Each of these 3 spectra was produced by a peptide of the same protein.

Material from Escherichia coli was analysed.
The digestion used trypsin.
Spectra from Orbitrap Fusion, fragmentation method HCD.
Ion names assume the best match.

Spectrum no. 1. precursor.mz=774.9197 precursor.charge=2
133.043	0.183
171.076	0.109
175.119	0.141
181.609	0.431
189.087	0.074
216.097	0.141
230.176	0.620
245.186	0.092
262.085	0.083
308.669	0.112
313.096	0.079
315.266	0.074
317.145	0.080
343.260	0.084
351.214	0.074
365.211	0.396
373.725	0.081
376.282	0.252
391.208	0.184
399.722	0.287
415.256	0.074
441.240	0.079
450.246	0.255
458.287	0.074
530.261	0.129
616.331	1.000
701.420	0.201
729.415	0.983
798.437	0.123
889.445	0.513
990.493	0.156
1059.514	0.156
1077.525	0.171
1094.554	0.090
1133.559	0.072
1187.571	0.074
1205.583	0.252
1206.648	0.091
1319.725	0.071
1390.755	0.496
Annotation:
133.043  imm. C(cam)
171.076  int TS-18
189.087  int TS
216.097  int SQ
245.186  y2
262.085  int C[Carbamidomethyl]T
317.145  int TSQ
415.256  b2
616.331  b4
701.420  a5
729.415  b5
889.445  b6
990.493  b7
1059.514  b8-18
1077.525  b8
1187.571  b9-18
1205.583  b9
Ranked matches:
1. [TMT6plex]-ANSNIC[Carbamidomethyl]TSQVLL (0.99)

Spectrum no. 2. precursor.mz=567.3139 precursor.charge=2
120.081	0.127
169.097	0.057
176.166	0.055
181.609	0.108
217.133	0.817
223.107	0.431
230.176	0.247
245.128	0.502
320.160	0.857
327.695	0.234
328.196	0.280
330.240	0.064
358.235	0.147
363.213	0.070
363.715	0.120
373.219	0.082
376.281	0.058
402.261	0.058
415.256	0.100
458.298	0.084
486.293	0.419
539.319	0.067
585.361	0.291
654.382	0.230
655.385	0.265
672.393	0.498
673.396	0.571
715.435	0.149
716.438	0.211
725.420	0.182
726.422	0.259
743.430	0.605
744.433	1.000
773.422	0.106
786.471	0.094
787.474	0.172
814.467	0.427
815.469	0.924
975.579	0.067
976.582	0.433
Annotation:
120.081  imm. F
223.107  y2
320.160  y3
330.240  a1
358.235  b1
415.256  b2
458.298  a3
486.293  b3
585.361  b4
654.382  b5-18
672.393  b5
715.435  a6
725.420  b6-18
743.430  b6
786.471  a7
814.467  b7
Ranked matches:
1. [TMT6plex]-QGAVSAAPFG (0.99)

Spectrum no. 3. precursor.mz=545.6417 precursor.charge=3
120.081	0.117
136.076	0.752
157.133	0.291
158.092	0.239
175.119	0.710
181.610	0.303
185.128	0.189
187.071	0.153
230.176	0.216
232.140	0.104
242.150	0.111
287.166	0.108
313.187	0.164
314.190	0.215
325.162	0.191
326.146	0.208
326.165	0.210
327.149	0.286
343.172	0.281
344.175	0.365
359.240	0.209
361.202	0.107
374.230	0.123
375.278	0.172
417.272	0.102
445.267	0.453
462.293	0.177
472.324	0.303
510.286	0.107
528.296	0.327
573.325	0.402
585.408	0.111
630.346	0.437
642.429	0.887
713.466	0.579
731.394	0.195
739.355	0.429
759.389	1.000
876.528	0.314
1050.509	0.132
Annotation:
136.076  imm. Y
157.133  int LA-28
158.092  y1-17
175.119  y1
185.128  int LA
187.071  int GE
242.150  int AGL
359.240  y3
445.267  b3
472.324  y4
573.325  b4
585.408  y5
630.346  b5
642.429  y6
713.466  y7
731.394  a6
759.389  b6
876.528  y8
1050.509  b9
Ranked matches:
1. [TMT6plex]-SGAQGEYAGLLAIR (0.99)

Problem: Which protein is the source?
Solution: Glycine dehydrogenase (decarboxylating) (gcvP, Q8XD33).

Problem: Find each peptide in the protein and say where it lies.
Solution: ANSNICTSQVLL (330-341), SGAQGEYAGLLAIR (571-584), QGAVSAAPFG (749-758).

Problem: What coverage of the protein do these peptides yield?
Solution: 4% coverage, from 36 of 957 residues.